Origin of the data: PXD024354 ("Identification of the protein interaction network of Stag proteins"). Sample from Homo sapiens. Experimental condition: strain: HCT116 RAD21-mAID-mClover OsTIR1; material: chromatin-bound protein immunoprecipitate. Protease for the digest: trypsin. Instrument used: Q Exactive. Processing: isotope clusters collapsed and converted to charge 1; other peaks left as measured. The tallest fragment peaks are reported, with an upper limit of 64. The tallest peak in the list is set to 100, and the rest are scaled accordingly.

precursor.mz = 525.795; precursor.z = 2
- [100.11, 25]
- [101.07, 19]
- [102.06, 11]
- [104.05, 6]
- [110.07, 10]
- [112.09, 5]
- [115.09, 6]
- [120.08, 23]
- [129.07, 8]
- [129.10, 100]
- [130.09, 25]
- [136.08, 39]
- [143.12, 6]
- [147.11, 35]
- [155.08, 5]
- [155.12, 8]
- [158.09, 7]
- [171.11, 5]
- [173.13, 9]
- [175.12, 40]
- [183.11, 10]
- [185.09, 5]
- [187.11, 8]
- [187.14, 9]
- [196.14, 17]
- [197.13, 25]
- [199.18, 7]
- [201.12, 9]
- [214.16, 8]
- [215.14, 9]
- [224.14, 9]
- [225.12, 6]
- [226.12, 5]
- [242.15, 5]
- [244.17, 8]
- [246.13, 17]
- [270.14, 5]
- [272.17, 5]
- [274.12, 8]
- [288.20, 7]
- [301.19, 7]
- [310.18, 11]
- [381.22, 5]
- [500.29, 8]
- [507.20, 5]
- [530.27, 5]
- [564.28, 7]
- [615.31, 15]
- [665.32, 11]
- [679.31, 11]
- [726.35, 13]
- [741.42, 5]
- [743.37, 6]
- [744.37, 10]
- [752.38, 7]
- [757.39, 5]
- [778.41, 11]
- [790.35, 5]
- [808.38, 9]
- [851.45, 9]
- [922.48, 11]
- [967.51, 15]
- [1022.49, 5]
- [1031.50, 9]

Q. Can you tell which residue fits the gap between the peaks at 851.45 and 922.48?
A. The peaks are 71.03 apart, matching alanine (A) with residue mass 71.04.

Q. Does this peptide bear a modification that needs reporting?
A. None to report.

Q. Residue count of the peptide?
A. Its length is 9 residues.

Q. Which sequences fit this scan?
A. KAVEELAYK
How sure: 0.99
Other candidates: none found

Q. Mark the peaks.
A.
102.06	imm. E
129.10	y1-18
130.09	y1-17
136.08	imm. Y
147.11	y1
183.11	b2-17
270.14	b5-18^2
310.18	y2
381.22	y3
741.42	b7
752.38	y6
851.45	y7
922.48	y8

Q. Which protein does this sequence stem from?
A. BUD13 homolog (BUD13, Q9BRD0), residues 605 to 613.

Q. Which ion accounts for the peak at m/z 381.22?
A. m/z 381.22, ion y3, the last 3 residues (AYK), charge 1+.